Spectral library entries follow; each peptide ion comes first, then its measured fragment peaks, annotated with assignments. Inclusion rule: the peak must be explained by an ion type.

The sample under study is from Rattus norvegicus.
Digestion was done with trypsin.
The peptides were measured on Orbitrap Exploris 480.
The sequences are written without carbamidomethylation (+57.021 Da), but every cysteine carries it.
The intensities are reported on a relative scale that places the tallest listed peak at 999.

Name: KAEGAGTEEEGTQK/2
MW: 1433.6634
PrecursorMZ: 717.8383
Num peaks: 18
129.102 999 y1-18
147.113 220 y1
186.087 205 int. GAG
200.140 101 b2
258.145 208 y2-17
275.171 174 y2
329.182 94 b3
433.242 123 y4
457.242 106 b5
562.280 110 y5
708.831 113 prec-18(2+)
709.326 166 prec-17(2+)
820.371 74 y7
978.437 174 y9
1002.436 89 b10
1106.495 171 y11
1235.535 230 y12
1306.582 220 y13
Certainty: 99%